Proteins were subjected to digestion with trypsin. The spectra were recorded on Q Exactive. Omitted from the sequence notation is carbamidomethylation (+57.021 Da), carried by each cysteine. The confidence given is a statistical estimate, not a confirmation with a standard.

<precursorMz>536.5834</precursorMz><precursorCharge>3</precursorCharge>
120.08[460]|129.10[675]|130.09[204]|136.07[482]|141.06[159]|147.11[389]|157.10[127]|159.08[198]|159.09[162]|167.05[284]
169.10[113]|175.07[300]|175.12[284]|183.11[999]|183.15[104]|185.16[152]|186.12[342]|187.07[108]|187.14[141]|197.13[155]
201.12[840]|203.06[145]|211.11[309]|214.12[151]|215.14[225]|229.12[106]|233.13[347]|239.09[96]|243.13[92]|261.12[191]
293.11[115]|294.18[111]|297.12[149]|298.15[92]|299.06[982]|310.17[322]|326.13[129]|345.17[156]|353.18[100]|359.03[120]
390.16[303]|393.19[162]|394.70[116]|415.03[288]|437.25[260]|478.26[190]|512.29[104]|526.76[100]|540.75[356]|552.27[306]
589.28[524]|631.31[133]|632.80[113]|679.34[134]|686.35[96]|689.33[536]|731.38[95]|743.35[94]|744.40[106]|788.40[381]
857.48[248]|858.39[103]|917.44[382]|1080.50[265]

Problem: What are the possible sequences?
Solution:
1) EVDSPYEVHDYVR - 99%

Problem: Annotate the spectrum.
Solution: [(175.12, "y1"), (437.25, "y3"), (552.27, "y4"), (689.33, "y5"), (345.17, "y5(2+)"), (788.40, "y6"), (394.70, "y6(2+)"), (917.44, "y7"), (1080.50, "y8"), (540.75, "y8(2+)"), (589.28, "y9(2+)"), (632.80, "y10(2+)"), (229.12, "b2"), (211.11, "b2-18"), (326.13, "b3-18"), (201.12, "a2"), (390.16, "internal-PYE"), (136.07, "Imm-Y")]